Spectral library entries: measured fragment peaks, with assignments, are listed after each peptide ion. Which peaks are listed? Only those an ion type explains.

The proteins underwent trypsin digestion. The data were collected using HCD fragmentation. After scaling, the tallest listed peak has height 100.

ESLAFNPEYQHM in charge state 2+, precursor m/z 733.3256
110.072 [42] [imm. H]
120.081 [66] [imm. F]
136.076 [42] [imm. Y]
173.129 [17] [int(SL-28)]
189.088 [15] [a2]
191.119 [15] [int(AF-28)]
199.072 [56] [b2-18]
199.108 [30] [int(PE-28)]
201.125 [17] [int(SL)]
217.081 [37] [b2]
219.114 [13] [int(AF)]
227.104 [35] [int(PE)]
262.120 [15] [int(FN)]
272.163 [14] [int(SLA)]
287.118 [81] [y2]
312.157 [95] [b3-18]
330.167 [32] [b3]
383.195 [28] [b4-18]
390.168 [14] [int(PEY)]
397.168 [15] [y3-18]
398.152 [21] [y3-17]
401.205 [16] [b4]
415.180 [17] [y3]
518.226 [19] [int(PEYQ)]
578.241 [28] [y4]
655.289 [21] [int(PEYQH)]
804.337 [100] [y6]
918.380 [28] [y7]
1136.488 [15] [y9]
Match confidence: very strong